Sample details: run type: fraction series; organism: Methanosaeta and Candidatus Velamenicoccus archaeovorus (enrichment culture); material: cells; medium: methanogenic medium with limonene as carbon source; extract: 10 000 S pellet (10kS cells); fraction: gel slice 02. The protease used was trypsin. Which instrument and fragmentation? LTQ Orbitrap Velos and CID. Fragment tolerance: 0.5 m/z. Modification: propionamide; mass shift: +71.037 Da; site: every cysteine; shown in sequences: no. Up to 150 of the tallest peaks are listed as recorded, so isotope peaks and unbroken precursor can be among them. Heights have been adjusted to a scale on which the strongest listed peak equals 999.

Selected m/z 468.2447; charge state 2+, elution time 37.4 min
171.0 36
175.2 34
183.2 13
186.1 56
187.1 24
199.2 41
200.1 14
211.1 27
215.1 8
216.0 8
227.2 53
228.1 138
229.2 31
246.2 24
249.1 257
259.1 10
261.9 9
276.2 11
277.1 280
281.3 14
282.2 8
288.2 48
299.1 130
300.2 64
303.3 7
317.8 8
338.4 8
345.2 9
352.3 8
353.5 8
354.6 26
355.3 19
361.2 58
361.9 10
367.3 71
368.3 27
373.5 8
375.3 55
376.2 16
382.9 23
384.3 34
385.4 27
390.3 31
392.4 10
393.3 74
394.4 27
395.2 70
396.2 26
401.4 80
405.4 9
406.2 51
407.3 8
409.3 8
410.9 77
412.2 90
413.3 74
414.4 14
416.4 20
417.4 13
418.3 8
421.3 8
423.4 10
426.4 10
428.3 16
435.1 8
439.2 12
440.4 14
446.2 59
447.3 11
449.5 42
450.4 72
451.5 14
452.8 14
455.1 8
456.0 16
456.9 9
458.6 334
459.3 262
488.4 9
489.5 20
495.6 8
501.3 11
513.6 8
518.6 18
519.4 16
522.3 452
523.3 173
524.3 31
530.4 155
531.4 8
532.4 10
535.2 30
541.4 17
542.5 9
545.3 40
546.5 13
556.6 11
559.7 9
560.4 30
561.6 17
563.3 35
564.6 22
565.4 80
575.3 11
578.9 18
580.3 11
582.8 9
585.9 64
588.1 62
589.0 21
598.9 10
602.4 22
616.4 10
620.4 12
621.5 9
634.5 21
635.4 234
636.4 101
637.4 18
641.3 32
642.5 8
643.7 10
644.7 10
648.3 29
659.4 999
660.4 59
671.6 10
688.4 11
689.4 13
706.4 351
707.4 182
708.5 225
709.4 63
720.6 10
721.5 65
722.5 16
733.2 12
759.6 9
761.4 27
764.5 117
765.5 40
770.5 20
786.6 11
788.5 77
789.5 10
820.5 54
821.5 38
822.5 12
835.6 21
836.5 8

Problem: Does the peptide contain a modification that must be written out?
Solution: No.

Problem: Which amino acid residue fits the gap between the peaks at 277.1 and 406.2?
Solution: The separation is 129.1, consistent with glutamate (E) at residue mass 129.0.

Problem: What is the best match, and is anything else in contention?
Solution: {"FEEEILR": "very high"}

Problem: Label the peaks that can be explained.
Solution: 175.2 = y1+, 249.1 = a2+, 277.1 = b2+, 288.2 = y2+, 401.4 = y3+, 406.2 = b3+, 407.3 = b3+ 13C, 530.4 = y4+, 531.4 = y4+ 13C, 535.2 = b4+, 648.3 = b5+, 659.4 = y5+, 660.4 = y5+ 13C, 761.4 = b6+, 788.5 = y6+, 789.5 = y6+ 13C